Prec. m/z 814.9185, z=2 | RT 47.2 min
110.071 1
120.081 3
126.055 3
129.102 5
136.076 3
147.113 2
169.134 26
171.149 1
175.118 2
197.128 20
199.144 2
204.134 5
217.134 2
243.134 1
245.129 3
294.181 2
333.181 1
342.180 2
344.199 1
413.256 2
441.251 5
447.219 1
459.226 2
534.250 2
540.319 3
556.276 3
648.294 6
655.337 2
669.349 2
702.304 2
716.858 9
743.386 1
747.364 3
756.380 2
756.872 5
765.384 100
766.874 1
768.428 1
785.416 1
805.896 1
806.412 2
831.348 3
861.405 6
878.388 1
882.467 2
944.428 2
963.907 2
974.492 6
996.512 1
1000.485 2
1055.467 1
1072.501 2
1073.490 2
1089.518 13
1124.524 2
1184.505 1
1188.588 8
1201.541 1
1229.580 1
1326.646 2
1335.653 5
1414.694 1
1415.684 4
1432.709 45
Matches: {"VPPFVDLNVNSNEGK": "confident"}
Modified residues: none; Chemical formula: C72H113N19O24; From protein: ATP-dependent RNA helicase DDX18 (DDX18, Q9NVP1); Position in protein: 617-631; Species: Homo sapiens
Identified fragments:
- immonium F, 120.08
- y1-H2O+, 129.10
- y1+, 147.11
- a2+, 169.13
- b2+, 197.13
- y2+, 204.13
- int PF-CO, 217.13
- int PF, 245.13
- b3+, 294.18
- y3+, 333.18
- int PPF, 342.18
- int PFV, 344.20
- a4+, 413.26
- b4+, 441.25
- y4+, 447.22
- int PFVD, 459.23
- y5+, 534.25
- b5+, 540.32
- int PPFVD, 556.28
- y6+, 648.29
- y13++, 716.86
- y7+, 747.36
- y14-H2O++, 756.38
- y14-NH3++, 756.87
- y14++, 765.38
- b7+, 768.43
- prec-NH3++, 806.41
- y8+, 861.41
- b8+, 882.47
- y9+, 974.49
- y10-NH3+, 1072.50
- y10+, 1089.52
- y11+, 1188.59
- y12+, 1335.65
- y13-H2O+, 1414.69
- y13-NH3+, 1415.68
- y13+, 1432.71

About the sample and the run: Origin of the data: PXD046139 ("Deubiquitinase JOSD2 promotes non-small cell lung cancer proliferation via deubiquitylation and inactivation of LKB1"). Sample origin: Homo sapiens. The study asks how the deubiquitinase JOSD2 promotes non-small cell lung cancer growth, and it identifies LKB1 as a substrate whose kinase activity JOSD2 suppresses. Sample conditions: material: cell lysate affinity pull-down. The proteins underwent trypsin digestion. Instrument: Q Exactive Plus; fragmentation: HCD.